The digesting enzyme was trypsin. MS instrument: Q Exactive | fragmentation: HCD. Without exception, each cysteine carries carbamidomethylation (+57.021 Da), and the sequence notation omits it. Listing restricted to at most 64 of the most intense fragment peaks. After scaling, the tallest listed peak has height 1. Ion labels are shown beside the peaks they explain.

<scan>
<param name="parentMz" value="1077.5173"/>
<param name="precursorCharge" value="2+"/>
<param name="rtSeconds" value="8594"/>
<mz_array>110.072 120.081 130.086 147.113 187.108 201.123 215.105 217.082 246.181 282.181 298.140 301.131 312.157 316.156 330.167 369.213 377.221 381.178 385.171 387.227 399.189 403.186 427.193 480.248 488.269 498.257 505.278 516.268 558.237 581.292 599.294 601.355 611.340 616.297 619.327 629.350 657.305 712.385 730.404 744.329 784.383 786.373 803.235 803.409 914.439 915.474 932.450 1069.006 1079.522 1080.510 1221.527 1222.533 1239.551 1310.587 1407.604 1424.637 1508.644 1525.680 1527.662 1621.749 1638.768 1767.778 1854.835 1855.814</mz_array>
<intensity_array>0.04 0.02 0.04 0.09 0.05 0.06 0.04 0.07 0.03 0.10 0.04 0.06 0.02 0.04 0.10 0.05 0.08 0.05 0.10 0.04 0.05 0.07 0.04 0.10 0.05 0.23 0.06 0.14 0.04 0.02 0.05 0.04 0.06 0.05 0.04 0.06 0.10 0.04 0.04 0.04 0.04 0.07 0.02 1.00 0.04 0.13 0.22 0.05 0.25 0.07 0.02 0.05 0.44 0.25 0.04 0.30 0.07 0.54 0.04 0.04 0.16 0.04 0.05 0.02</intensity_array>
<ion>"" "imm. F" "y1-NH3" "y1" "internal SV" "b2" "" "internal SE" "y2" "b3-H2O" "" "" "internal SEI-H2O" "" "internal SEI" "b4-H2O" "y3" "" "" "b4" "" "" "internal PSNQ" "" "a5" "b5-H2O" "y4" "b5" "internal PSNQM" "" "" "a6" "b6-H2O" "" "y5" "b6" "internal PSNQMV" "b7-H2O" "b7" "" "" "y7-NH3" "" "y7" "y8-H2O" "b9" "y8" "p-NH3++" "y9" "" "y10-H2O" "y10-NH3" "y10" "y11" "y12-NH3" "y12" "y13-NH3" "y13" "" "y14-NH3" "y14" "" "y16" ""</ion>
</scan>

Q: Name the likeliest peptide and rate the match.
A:
- LSVSEITNACFEPSNQMVK (confident, 99%)